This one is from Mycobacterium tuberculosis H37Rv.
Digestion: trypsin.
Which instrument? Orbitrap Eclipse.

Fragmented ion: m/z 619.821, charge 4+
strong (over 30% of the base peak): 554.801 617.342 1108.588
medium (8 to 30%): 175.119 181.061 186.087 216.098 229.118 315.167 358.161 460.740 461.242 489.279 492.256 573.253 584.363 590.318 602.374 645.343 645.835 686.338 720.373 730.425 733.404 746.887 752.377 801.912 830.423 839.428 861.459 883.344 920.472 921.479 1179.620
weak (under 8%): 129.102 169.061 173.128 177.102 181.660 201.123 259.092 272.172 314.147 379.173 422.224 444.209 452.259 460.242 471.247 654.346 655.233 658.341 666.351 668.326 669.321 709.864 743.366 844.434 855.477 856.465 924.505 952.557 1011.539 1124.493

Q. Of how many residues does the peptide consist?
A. 23 residues long.

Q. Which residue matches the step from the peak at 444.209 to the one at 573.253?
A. Here the gap is 129.044, a match for glutamate (E) with its residue mass of 129.043.

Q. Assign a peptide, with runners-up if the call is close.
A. SQVEEIIGQGQQAPSGHIPFTPR
ID confidence: firm
Competing matches: none

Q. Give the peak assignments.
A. {"175.12": "y1", "272.17": "y2", "617.34": "y5", "730.43": "y6", "924.51": "y8", "1011.54": "y9", "1108.59": "y10", "554.80": "y10^2", "1179.62": "y11", "590.32": "y11^2", "654.35": "y12^2", "746.89": "y14^2", "839.43": "y16^2", "216.10": "b2", "315.17": "b3", "444.21": "b4", "573.25": "b5", "686.34": "b6", "645.34": "y12-18^2", "645.84": "y12-17^2", "709.86": "y13-17^2", "801.91": "y15-18^2", "830.42": "y16-18^2", "668.33": "b6-18", "658.34": "a6", "186.09": "GQ internal", "201.12": "VE-28 internal", "229.12": "VE internal", "259.09": "EE internal", "314.15": "QGQ internal", "358.16": "VEE internal", "379.17": "PSGH internal", "471.25": "VEEI internal", "492.26": "PSGHI internal"}

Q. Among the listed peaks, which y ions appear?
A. y1, y2, y5, y6, y8, y9, y10, y11, y12, y14 and y16.

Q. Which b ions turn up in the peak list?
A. b2, b3, b4, b5 and b6.